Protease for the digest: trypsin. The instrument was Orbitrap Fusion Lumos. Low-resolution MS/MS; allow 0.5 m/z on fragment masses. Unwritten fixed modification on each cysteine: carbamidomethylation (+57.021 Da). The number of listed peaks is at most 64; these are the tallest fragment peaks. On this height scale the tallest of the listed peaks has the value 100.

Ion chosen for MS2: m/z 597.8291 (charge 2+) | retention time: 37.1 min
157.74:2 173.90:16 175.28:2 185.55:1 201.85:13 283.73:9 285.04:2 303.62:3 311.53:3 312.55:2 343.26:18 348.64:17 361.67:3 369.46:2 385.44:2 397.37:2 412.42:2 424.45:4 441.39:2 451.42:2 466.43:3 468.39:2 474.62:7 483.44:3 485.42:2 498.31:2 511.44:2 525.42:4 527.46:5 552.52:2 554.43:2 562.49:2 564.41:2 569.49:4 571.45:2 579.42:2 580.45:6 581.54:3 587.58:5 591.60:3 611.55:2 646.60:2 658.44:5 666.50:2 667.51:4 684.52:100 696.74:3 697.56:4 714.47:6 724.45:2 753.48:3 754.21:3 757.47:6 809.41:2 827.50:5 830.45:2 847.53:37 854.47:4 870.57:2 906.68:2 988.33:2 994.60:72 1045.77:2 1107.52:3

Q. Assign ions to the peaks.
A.
  175.28 y1 +R
  587.58 y5
  684.52 y6 +P
  847.53 y7 +Y
  424.45 y7++
  994.60 y8 +F
  348.64 b3 +SIF
  569.49 y5-H2O
  667.51 y6-NH3
  483.44 a4
  580.45 a5

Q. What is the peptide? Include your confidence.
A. SIFYPILGER (confidence 99%)

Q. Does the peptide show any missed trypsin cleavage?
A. The peptide contains none.

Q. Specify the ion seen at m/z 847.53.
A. m/z 847.53 is due to y7, that is, the last 7 residues (YPILGER), charge 1+.

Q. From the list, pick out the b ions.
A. b3.